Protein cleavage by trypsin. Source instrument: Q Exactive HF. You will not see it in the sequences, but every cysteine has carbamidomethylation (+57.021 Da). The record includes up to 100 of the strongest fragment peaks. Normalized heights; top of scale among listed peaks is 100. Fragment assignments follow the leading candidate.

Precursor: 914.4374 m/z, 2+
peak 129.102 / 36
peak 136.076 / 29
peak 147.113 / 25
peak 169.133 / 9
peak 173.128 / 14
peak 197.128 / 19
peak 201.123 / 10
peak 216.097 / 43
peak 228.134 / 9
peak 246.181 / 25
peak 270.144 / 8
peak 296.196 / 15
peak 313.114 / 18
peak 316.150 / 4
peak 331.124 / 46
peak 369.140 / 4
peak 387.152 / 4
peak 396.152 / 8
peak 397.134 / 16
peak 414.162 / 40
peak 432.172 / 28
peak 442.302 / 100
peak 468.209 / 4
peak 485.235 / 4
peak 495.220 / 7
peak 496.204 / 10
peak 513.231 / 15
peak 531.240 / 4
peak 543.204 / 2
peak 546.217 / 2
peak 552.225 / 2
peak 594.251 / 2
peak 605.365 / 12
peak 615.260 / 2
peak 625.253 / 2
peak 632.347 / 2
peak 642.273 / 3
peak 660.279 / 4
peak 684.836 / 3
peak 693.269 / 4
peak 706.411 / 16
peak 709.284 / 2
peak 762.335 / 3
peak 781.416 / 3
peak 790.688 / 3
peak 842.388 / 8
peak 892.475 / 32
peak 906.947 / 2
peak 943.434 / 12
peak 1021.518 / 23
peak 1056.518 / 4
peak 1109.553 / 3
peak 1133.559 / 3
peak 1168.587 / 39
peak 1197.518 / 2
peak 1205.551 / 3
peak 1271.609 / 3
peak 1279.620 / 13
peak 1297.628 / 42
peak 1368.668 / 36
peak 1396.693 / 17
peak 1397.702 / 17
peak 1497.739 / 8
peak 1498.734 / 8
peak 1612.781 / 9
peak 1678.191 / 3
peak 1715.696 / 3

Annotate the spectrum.
147.113 = y1, 246.181 = y2, 442.302 = y4, 605.365 = y5, 706.411 = y6, 892.475 = y8, 1021.518 = y9, 1168.587 = y10, 1297.628 = y11, 1396.693 = y12, 1497.739 = y13, 1612.781 = y14, 216.097 = b2, 331.124 = b3, 432.172 = b4, 531.240 = b5, 660.279 = b6, 129.102 = y1-H2O, 1279.620 = y11-H2O, 313.114 = b3-H2O, 414.162 = b4-H2O, 513.231 = b5-H2O, 642.273 = b6-H2O, 169.133 = PV-CO internal, 173.128 = TV-CO internal, 197.128 = PV internal, 201.123 = TV internal, 296.196 = PVV internal, 316.150 = DTV internal, 136.076 = immonium Y, 1397.702 = y12+i, 1498.734 = y13+i

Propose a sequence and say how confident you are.
1. TNDTVEFEGETYPVVK [99%]

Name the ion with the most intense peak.
Assignment for m/z 442.302: y4, i.e. the last 4 residues (PVVK), charge 1+.

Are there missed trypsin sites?
Zero missed sites.

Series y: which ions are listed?
y1, y2, y4, y5, y6, y8, y9, y10, y11, y12, y13 and y14.

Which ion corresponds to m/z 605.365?
For m/z 605.365, the assignment is y5: the last 5 residues (YPVVK), charge 1+.